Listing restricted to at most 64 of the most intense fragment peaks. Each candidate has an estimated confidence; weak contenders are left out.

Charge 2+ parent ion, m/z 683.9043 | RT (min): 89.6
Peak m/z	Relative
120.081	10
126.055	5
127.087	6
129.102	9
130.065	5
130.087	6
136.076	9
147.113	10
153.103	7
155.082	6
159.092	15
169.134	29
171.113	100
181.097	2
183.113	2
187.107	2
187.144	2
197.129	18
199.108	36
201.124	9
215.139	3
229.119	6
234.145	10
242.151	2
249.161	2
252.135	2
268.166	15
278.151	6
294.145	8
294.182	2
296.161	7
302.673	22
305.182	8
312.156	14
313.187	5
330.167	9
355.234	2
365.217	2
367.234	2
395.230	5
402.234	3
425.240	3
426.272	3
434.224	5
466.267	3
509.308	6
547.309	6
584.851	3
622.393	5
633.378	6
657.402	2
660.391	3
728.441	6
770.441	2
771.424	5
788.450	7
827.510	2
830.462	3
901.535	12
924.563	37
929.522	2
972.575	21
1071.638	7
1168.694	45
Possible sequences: {"TPPVAIQLLEASK": "99%"}
Modified residues: none
Elemental formula: C62H107N15O19
Calculated monoisotopic mass: 1365.7868 Da
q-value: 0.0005
Observed mass: 1365.794 Da
Annotated peaks: 129.102 [y1-H2O]; 130.087 [y1-NH3]; 147.113 [y1]; 169.134 [int. PV-CO]; 171.113 [a2]; 181.097 [b2-H2O]; 197.129 [int. PV]; 199.108 [b2]; 234.145 [y2]; 242.151 [int. IQ]; 268.166 [a3]; 278.151 [b3-H2O]; 294.182 [int. PPV]; 296.161 [b3]; 305.182 [y3]; 313.187 [int. AIQ]; 355.234 [int. IQL]; 365.217 [int. PPVA]; 367.234 [a4]; 395.230 [b4]; 426.272 [int. AIQL]; 434.224 [y4]; 466.267 [b5]; 509.308 [int. PVAIQ]; 547.309 [y5]; 584.851 [y11++]; 622.393 [int. PVAIQL]; 633.378 [y12++]; 660.391 [y6]; 770.441 [y7-H2O]; 771.424 [y7-NH3]; 788.450 [y7]; 901.535 [y8]; 972.575 [y9]; 1071.638 [y10]; 1168.694 [y11]

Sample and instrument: The sample: organism: mouse gut metagenome; material: faeces. Protein cleavage by trypsin. Instrument: Q Exactive HF, HCD.